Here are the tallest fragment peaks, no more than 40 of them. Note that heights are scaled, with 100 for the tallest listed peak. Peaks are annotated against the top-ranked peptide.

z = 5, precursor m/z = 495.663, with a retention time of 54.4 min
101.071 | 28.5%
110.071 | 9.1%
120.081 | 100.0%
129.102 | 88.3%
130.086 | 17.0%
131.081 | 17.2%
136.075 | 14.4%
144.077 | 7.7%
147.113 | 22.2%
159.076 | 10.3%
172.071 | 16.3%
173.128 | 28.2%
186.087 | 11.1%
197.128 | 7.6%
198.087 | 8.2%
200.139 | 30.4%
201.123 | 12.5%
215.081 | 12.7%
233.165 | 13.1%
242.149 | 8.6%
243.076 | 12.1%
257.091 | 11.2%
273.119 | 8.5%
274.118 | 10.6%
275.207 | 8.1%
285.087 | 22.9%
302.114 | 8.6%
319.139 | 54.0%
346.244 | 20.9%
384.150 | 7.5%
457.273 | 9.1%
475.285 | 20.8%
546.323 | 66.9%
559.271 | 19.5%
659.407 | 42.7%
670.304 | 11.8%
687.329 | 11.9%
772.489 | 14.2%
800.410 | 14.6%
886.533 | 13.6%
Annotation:
- 120.081: imm F
- 129.102: y1-H2O
- 546.323: y5
- 319.139: b3
- 659.407: y6
- 200.139: internal AK
- 101.071: imm Q
- 173.128: internal SL-CO
- 147.113: y1
- 346.244: y3
- 475.285: y4
- 131.081: internal SA-CO
- 130.086: y1-NH3
- 172.071: b2
- 772.489: y7
- 886.533: y8
- 201.123: internal SL
- 186.087: internal AN
- 159.076: internal SA
- 457.273: y4-H2O
- 242.149: internal IQ
- 302.114: b3-NH3
- 273.119: internal SAN
- 275.207: y2
- 144.077: a2
Assignment: NGFIQSLKDDPSQSANLLAEAKK - 0.90
Chemical formula: C107H176N30O37
Bonds covered: 10 of 22
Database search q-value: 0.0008
Species: Staphylococcus aureus
Neutral mass: 2473.279 Da
Residues the ladder does not order: N1-G2, I4-A15

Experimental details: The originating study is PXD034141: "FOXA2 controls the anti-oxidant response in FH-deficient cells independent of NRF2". Taxon: Mus musculus. The study examines how loss of fumarate hydratase (Fh1) and fumarate accumulation remodel chromatin and identifies FOXA2 as a regulator of anti-oxidant genes independent of NRF2. FOXA2 interactors were identified by RIME (rapid immunoprecipitation mass spectrometry of endogenous proteins) in Fh1 floxed control and Fh1-deficient mouse cells, with normal IgG pull-downs as controls, in triplicate. Recorded for this sample: strain: Fh1fl/fl cell line; material: cells; genotype: wild type (Fh1 floxed); time: 48 hours culture; extract: RIME immunoprecipitation, on-bead tryptic digest. Peptides were produced with trypsin as the protease. The spectra come from Q Exactive HF, and fragmentation was by HCD.